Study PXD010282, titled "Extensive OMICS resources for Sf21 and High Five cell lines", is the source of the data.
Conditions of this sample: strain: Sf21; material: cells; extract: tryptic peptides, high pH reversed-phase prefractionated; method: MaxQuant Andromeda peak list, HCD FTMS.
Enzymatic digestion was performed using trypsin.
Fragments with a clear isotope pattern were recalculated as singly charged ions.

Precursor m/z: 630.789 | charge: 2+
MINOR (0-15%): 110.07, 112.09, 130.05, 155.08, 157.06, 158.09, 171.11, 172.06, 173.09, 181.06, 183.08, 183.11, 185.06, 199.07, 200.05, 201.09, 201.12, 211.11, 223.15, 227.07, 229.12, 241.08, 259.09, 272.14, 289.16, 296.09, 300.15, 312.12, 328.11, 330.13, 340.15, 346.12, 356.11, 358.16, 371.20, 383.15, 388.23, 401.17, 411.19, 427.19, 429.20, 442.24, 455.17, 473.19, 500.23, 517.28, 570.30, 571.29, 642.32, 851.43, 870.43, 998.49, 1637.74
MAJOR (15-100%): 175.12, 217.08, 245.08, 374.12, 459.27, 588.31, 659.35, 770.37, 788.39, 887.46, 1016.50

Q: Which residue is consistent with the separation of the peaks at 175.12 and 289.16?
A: The step is 114.04; asparagine (N) has residue mass 114.04 and matches it.

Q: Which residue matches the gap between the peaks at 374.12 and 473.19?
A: The residue mass of valine (V) is 99.07, which matches the gap of 99.07.

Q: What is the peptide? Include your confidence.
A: DEEVEAEAVNR
ID confidence: 0.99

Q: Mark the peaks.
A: 112.09 = imm R-NH3; 158.09 = y(1)-NH3; 171.11 = int(AV); 173.09 = int(EA-CO); 175.12 = y(1); 183.08 = int(EA-H2O); 201.09 = int(EA); 201.12 = int(EV-CO); 211.11 = int(EV-H2O); 217.08 = a(2); 227.07 = b(2)-H2O; 229.12 = int(EV); 241.08 = int(EE-H2O); 245.08 = b(2); 259.09 = int(EE); 272.14 = y(2)-NH3; 289.16 = y(2); 300.15 = int(VEA); 312.12 = int(EAE-H2O); 330.13 = int(EAE); 340.15 = int(EEV-H2O); 346.12 = a(3); 356.11 = b(3)-H2O; 358.16 = int(EEV); 371.20 = y(3)-NH3; 374.12 = b(3); 388.23 = y(3); 401.17 = int(EAEA); 429.20 = int(EVEA); 442.24 = y(4)-NH3; 455.17 = b(4)-H2O; 459.27 = y(4); 473.19 = b(4); 500.23 = y(9)-NH3++; 570.30 = y(5)-H2O; 588.31 = y(5); 642.32 = y(6)-NH3; 659.35 = y(6); 770.37 = y(7)-H2O; 788.39 = y(7); 870.43 = y(8)-NH3; 887.46 = y(8); 998.49 = y(9)-H2O; 1016.50 = y(9)

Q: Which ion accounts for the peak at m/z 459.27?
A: The ion y(4) accounts for m/z 459.27: the last 4 residues (AVNR), charge 1+.

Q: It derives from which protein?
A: dihydropyrimidinase (SFRICE_006993, A0A2H1W4V5, Spodoptera frugiperda), residues 246 to 256; the same sequence is also encoded elsewhere (other genes: 2).